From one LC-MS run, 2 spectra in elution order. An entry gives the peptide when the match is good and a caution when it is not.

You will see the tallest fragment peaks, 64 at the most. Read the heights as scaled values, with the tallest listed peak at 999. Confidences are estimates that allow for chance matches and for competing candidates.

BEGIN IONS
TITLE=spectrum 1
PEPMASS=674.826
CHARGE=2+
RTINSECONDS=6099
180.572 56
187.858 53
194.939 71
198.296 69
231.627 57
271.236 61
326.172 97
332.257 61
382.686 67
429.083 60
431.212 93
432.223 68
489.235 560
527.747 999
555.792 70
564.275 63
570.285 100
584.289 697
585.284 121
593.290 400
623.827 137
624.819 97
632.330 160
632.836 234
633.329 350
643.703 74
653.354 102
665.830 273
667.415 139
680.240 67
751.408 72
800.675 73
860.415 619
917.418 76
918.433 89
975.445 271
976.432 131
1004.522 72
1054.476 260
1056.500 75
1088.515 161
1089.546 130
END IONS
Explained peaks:
432.223: y(3) +HIY
860.415: y(7)
975.445: y(8) +D
1088.515: y(9) +L
593.290: y(10)++ +P
489.235: b(4)
917.418: b(8)
1054.476: b(9) +H
527.747: b(9)++
584.289: b(10)++ +I
665.830: precursor-H2O++
326.172: int. PLD
Hits: {"YPLDPTTEHIY": "high"}

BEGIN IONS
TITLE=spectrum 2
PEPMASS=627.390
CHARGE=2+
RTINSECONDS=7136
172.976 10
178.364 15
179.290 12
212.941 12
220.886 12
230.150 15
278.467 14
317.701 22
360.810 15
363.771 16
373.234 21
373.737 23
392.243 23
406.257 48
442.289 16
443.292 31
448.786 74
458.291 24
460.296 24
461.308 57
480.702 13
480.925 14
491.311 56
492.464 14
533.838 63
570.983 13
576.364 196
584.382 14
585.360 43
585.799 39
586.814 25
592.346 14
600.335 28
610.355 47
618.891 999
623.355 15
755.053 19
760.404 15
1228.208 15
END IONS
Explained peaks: no ion series assigned
Hits: no peptide assigned

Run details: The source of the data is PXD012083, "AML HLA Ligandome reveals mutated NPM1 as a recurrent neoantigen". This one is from Homo sapiens. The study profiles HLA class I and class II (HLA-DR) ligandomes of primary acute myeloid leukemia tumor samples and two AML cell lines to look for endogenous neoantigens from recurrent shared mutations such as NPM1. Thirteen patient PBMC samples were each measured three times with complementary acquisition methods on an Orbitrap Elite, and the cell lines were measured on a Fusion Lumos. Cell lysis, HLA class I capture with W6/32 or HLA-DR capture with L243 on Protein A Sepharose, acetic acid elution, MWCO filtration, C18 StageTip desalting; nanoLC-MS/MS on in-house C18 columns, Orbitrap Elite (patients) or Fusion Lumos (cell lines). Recorded for this sample: material: peripheral blood mononuclear cells; clinical group: acute myeloid leukemia; extract: HLA-bound peptides (immunoprecipitation). The workflow contained no protease digestion step. Acquired with CID fragmentation.